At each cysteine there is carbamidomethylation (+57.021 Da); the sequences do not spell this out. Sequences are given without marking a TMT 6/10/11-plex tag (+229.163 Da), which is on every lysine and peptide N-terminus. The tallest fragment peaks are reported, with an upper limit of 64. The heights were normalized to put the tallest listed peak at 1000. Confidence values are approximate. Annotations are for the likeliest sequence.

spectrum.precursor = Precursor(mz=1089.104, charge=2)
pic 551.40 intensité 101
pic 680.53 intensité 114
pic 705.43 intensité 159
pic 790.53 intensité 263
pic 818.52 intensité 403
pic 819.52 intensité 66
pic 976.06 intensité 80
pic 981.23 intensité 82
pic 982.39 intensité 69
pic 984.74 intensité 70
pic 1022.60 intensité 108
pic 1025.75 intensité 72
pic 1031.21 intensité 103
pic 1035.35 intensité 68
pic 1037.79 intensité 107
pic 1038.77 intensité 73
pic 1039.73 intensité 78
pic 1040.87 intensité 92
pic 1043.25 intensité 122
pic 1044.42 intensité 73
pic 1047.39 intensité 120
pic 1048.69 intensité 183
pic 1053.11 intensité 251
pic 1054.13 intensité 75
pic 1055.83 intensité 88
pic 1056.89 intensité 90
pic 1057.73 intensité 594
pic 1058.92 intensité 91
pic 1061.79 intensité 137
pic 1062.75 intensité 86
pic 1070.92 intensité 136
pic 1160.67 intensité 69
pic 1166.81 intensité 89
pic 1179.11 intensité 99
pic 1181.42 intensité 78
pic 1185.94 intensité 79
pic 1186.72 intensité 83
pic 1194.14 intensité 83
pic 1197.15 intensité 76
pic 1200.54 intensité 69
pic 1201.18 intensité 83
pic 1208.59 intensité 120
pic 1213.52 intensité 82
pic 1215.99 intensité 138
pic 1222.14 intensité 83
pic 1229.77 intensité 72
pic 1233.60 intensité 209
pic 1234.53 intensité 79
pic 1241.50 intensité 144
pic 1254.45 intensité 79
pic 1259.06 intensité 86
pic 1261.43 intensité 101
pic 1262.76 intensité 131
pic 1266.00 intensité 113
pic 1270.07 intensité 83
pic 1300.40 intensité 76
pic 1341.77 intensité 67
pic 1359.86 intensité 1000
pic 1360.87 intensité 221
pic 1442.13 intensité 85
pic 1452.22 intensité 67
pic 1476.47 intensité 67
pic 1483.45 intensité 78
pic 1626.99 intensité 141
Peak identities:
m/z 1037.79: y7
m/z 1262.76: y9
m/z 1359.86: y10
m/z 680.53: y10(2+)
m/z 1626.99: y13
m/z 551.40: b3
m/z 705.43: b5
m/z 818.52: b6
m/z 1341.77: y10-18
m/z 790.53: y5 or a6
m/z 819.52: b6 13C
m/z 1038.77: y7 13C
m/z 1360.87: y10 13C
Candidates:
1) SFSPGLPPQSCSLTLK [0.90]
Formula: C92[13C]8H163N21[15N]2O28S
Monoisotopic mass: 2176.1968 Da
Bond coverage: 5 of 15
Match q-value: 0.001
Source protein: Acyl-coenzyme A diphosphatase FITM2 (Fitm2, P59266)
Location: 241-256
Species: Mus musculus
Stretches of unproven order: S1-S3, P4-G5, P8-Q9, S10-K16

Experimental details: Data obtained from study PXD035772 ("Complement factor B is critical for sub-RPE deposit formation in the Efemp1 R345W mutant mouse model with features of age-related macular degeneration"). Species of origin: Mus musculus. Enzyme used for proteolysis: trypsin. MS2 spectra: CID, acquired on Orbitrap Fusion Lumos. Fragments were measured at unit resolution, so match them within 0.5 m/z.